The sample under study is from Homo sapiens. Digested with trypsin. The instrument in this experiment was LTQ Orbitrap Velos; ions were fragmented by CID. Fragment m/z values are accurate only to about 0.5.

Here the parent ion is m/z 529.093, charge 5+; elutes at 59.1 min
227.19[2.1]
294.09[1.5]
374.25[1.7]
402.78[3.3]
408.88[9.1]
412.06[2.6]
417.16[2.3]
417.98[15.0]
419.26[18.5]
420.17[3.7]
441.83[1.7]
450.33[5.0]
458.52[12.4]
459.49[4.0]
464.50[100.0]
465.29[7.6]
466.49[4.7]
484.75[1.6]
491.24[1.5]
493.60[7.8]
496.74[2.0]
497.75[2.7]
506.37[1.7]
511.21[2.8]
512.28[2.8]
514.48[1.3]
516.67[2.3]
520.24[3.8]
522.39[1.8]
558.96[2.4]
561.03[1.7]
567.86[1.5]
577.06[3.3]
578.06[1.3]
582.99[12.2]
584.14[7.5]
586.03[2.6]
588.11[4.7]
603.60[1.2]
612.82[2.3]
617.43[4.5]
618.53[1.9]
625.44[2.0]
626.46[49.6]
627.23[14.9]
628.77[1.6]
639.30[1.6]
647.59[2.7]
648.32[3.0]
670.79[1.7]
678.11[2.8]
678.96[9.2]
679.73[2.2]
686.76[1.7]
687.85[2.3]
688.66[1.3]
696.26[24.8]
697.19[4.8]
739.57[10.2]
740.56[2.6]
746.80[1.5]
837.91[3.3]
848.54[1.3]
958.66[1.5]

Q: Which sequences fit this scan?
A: RHPDM[+15.9949]KIEEVPELTLPIIKPNR
Certainty: near certain, 99%

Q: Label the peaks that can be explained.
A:
mz,ion
464.50,y(12)(3+)
626.46,b(10)(2+)
696.26,y(12)(2+)
419.26,y(7)(2+)
458.52,y(12)-H2O(3+)
582.99,y(10)(2+)
739.57,b(12)(2+)
512.28,b(8)(2+)
647.59,y(11)(2+)

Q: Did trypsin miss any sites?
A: 2: after R1 and K6.